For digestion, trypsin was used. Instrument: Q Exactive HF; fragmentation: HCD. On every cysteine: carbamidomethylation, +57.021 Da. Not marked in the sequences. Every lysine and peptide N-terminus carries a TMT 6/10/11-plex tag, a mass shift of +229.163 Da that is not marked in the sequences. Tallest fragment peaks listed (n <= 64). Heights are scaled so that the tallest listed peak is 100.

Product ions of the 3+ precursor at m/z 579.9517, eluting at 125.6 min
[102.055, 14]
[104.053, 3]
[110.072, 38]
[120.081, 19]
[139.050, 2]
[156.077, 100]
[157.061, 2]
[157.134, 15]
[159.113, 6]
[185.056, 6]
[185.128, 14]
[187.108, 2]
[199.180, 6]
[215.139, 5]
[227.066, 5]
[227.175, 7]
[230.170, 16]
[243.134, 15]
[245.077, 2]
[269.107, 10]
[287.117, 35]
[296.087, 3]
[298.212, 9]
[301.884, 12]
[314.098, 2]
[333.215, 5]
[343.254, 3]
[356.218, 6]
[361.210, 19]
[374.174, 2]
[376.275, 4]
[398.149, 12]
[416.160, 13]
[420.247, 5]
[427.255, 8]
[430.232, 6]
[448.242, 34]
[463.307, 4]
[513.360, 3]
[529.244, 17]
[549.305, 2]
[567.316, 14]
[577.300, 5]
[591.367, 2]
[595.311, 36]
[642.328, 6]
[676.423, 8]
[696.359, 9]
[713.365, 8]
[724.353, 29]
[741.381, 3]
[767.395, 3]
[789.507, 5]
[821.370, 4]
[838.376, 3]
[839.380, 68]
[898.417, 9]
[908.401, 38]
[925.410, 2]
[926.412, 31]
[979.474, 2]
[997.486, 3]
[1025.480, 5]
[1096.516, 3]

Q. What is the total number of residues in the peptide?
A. 13 amino acid residues.

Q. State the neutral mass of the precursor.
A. First m/z − 1.00728, then × 3: 1736.833 Da.

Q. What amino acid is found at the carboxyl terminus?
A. Residue: histidine (H).

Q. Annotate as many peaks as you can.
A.
mz,ion
156.077,y1+ +H
287.117,y2+ +M
416.160,y3+ +E
529.244,y4+ +L
642.328,y5+ +I
713.365,y6+ +A
361.210,b1+ +M
448.242,b2+ +S
595.311,b3+ +F
724.353,b4+ +E
839.380,b5+ +D
926.412,b6+ +S
1025.480,b7+ +V
1096.516,b8+ +A
269.107,y2-H2O+
398.149,y3-H2O+
430.232,b2-H2O+
577.300,b3-H2O+
821.370,b5-H2O+
908.401,b6-H2O+
333.215,a1+
420.247,a2+
567.316,a3+
696.359,a4+
898.417,a6+
997.486,a7+
157.134,internal-AI-CO
159.113,internal-SV-CO
185.128,internal-AI
187.108,internal-SV
199.180,internal-IL-CO
215.139,internal-LE-CO
227.066,internal-ED-H2O
227.175,internal-IL
243.134,internal-LE
245.077,internal-ED
298.212,internal-AIL
356.218,internal-ILE
374.174,internal-LEM
427.255,internal-AILE
102.055,immonium E
104.053,immonium M
110.072,immonium H
120.081,immonium F
230.170,tag ion

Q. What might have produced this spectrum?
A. MSFEDSVAILEMH
P(correct): 0.99
Alternatives: nothing close

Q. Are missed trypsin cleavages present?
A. Count: 0.

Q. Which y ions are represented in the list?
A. y1, y2, y3, y4, y5 and y6.

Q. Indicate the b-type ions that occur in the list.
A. b1, b2, b3, b4, b5, b6, b7 and b8.